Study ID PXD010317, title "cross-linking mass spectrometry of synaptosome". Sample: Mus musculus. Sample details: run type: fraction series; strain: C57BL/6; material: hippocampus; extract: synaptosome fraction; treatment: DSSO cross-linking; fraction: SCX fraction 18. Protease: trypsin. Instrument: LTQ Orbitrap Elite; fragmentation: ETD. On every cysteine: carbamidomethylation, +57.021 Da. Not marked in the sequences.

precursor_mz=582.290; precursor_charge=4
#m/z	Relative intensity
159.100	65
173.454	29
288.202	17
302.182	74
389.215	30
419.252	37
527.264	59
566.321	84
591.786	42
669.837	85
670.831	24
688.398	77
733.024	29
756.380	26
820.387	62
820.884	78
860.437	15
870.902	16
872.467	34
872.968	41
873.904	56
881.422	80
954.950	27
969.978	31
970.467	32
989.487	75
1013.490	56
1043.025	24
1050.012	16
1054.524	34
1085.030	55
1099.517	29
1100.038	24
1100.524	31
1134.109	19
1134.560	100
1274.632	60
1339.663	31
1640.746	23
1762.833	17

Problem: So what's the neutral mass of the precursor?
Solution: Take the m/z, subtract 1.00728, multiply what remains by 4, and you get 2325.131 Da.

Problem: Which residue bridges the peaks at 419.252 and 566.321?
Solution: The interval measures 147.069 and matches phenylalanine (F), residue mass 147.068.

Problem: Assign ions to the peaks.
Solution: z1 = 159.100 | y2 = 288.202 | c3 = 302.182 | c4 = 389.215 | z3 = 419.252 | z8²⁺ = 527.264 | z4 = 566.321 | z9²⁺ = 591.786 | z10²⁺ = 669.837 | c7 = 688.398 | z19³⁺ = 733.024 | z13²⁺ = 820.387 | z13²⁺ isotope = 820.884 | z14²⁺ = 870.902 | c16²⁺ = 881.422 | c17²⁺ = 954.950 | z16²⁺ = 969.978 | c10 = 989.487 | z17²⁺ = 1013.490 | z8+H = 1054.524 | c19²⁺ = 1085.030 | c12 = 1274.632

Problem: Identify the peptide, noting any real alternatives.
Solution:
1. LNGSVVTDGEREDSERFFIR (confidence 99%)

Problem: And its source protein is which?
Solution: Tubulin-specific chaperone cofactor E-like protein (Tbcel, Q8C5W3), residues 287 to 306.